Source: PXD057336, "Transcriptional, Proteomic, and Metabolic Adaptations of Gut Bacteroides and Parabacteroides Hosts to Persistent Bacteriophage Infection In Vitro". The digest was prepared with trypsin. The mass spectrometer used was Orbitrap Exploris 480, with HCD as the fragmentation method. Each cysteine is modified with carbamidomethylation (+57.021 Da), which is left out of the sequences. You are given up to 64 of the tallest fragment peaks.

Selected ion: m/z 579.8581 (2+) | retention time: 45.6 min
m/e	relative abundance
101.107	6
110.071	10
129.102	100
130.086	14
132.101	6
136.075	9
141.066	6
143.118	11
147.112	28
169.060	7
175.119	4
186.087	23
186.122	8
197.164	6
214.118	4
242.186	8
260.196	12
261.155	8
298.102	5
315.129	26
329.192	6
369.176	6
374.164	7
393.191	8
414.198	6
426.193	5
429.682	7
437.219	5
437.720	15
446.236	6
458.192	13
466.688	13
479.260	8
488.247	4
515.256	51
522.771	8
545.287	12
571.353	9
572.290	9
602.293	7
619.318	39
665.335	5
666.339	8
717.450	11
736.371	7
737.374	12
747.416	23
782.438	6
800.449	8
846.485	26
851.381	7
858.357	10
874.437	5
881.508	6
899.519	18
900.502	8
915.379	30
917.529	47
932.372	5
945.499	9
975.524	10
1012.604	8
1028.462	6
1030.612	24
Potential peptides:
  KLAEGTVTVIK (confidence 0.99)
Mods: none; Formula: C52H95N13O16; Calculated monoisotopic mass: 1157.7020 Da; Precursor mass error: -0.3 ppm; Bonds covered: 7 of 10; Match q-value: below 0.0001
Peaks accounted for:
* 129.102 = y(1)-H2O
* 917.529 = y(9)
* 147.112 = y(1)
* 846.485 = y(8)
* 1030.612 = y(10)
* 899.519 = b(9)
* 130.086 = y(1)-NH3
* 260.196 = y(2)
* 717.450 = y(7)
* 1012.604 = b(10)
* 800.449 = b(8)
* 242.186 = b(2)
* 900.502 = y(9)-NH3
* 101.107 = a(1)
* 881.508 = b(9)-H2O
* 782.438 = b(8)-H2O